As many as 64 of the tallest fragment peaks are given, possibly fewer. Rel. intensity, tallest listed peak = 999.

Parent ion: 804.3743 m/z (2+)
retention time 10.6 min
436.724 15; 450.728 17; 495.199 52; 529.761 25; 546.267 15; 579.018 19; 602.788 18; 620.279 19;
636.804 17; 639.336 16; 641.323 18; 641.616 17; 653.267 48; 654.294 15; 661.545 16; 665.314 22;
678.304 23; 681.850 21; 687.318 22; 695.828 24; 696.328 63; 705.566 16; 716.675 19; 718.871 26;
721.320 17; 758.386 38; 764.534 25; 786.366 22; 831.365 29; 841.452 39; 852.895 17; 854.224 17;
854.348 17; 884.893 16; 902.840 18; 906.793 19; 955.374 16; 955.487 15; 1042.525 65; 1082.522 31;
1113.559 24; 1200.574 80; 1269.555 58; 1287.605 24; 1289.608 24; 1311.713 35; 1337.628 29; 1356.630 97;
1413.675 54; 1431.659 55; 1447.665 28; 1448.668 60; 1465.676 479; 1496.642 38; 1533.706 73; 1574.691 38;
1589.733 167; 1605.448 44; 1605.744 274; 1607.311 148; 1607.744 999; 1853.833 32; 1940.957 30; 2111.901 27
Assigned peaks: 495.20 = y6, 653.27 = y8 +SA, 854.35 = y10 +SN, 1465.68 = y16, 641.32 = b7, 841.45 = b9 +IS, 955.49 = b10 +N, 1042.53 = b11 +S, 1113.56 = b12 +A, 1200.57 = b13 +S, 1287.61 = b14 +S, 1431.66 = b16 +SG, 1447.67 = y16-H2O, 1448.67 = y16-NH3, 1356.63 = b15-H2O, 1413.68 = b16-H2O, 1607.74 = precursor
Rank 1: AAPSTGRISNSASSSGTG, very high, 99%
Chemical formula: C62H106N22O28
Calculated mass: 1606.7547 Da
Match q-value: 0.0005
Protein: PDZ and LIM domain protein 5 (Pdlim5, Q62920)
Protein positions: 364-381
Organism: Rattus norvegicus
Precursor neutral mass: 1606.734 Da
Residues whose order the peaks leave open: P3-R7, S15-G16, T17-G18

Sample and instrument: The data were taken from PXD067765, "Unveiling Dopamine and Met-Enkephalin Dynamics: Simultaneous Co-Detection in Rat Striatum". Sample origin: Rattus norvegicus. Experimental condition: material: striatal slice releasate; extract: C18 microbead capture. The peptides were not produced by a protease digestion step. MS instrument: timsTOF Pro 2.